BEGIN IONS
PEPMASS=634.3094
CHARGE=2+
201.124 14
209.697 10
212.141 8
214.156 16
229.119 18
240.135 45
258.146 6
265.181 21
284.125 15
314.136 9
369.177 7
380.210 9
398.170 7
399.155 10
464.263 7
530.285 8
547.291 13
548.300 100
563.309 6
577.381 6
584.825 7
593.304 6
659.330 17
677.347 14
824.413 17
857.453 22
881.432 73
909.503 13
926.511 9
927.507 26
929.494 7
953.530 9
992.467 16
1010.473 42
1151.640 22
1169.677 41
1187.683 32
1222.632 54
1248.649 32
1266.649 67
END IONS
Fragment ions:
y2 +NK[Label:2H(4)]	265.181
y3 +D	380.210
y5 +PA	548.300
y6 +E	677.347
y7 +F	824.413
y8 +G	881.432
y9 +E	1010.473
b3 +GTV	258.146
y5-H2O	530.285
y6-H2O	659.330
y9-H2O	992.467
b3-H2O	240.135
b4-H2O	369.177
internal-TV	201.124
internal-VE	229.119
internal-PAD	284.125
internal-PADN	398.170
Best match: GTVEGFEPADNK[Label:2H(4)]
Match confidence: 99%
Next best: none found
Mods: a SILAC label on K12; Chemical formula: C54H78[2H]4N14O21; Theoretical neutral mass: 1266.6030 Da; Bonds covered: 7 of 11; Protein match: Signal recognition particle 14 kDa protein (SRP14, P37108); Position in protein: 44-55; Order taken from the database: G1-V3, P8-A9, N11-K12

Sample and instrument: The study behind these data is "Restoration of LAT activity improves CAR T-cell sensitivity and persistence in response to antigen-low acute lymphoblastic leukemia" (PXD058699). Origin (species): Homo sapiens. Peptides were generated by digestion with trypsin. The data come from Q Exactive HF-X. Where isotope peaks gave a fragment's charge, it was converted to its singly charged m/z.